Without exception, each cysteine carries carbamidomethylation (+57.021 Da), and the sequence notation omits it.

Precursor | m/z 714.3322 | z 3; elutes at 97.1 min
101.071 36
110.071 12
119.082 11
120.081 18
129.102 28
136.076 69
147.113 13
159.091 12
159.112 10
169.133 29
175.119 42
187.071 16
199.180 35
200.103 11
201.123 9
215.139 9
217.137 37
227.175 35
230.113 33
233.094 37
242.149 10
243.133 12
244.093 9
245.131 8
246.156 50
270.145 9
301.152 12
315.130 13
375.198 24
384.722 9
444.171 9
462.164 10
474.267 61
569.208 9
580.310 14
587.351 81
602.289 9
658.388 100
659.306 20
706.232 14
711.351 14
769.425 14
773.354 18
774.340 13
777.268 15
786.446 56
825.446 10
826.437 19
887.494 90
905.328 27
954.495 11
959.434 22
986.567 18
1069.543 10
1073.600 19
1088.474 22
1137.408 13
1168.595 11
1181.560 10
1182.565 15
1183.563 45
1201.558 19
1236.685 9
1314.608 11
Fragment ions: 175.119 -> y1 +R, 246.156 -> y2 +A, 375.198 -> y3 +E, 474.267 -> y4 +V, 587.351 -> y5 +I, 658.388 -> y6 +A, 786.446 -> y7 +Q, 887.494 -> y8 +T, 986.567 -> y9 +V, 1073.600 -> y10 +S, 187.071 -> b2 +AD, 315.130 -> b3 +Q, 444.171 -> b4 +E, 706.232 -> b6 +DM[Oxidation], 777.268 -> b7 +A, 905.328 -> b8 +Q, 769.425 -> y7-NH3, 384.722 -> y7-H2O^2, 1137.408 -> b10-H2O, 200.103 -> internal AQ, 201.123 -> internal VT, 230.113 -> internal TQ, 244.093 -> internal DQ, 301.152 -> internal TQA, 462.164 -> internal DM[Oxidation]AQ, 101.071 -> imm Q, 136.076 -> imm Y
Putative peptide: ADQEDM[Oxidation]AQYSVTQAIVEAR
How sure: almost certain, 99%
Mods: oxidation on M6
Molecular formula: C88H141N25O35S
Calculated monoisotopic mass: 2139.9743 Da
Intensity explained: 57%
Bond coverage: 16 of 18
Protein: Cadherin-related family member 5 (Cdhr5, Q8VHF2)
Residues: 330-348
Order taken from the database: A1-D2, D5-M6

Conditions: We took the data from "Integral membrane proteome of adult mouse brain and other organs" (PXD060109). Species of origin: Mus musculus. Conditions of this sample: genotype: wild type; material: kidney; extract: integral membrane fraction (carbonate-extracted); time: adult. The protein sample was treated with trypsin for digestion.